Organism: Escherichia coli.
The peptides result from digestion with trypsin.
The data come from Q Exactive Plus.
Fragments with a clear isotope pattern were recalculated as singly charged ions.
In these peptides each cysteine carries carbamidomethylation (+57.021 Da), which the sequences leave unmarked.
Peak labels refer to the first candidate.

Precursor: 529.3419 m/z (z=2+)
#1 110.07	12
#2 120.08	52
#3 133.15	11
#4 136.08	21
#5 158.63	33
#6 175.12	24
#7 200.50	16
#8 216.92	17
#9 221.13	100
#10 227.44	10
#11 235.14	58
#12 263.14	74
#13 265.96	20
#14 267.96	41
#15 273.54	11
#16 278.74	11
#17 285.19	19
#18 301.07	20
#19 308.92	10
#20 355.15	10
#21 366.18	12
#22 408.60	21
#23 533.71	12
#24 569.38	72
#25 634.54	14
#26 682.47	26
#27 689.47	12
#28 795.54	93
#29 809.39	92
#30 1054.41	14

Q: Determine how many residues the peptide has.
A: 9 residues in total.

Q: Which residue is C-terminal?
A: Arginine, R.

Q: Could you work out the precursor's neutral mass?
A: 1056.669 Da, from (m/z − 1.00728) × 2.

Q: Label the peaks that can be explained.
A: 175.12 (y1 +R) | 569.38 (y5) | 285.19 (y5^2) | 795.54 (y7 +IL) | 263.14 (b2 +YV) | 235.14 (a2) | 136.08 (imm Y)

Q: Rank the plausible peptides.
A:
- YVILPLALR (prob. 0.99)

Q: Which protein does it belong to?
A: Glutamine transport system permease protein GlnP (glnP, P0AEQ8), residues 137 to 145.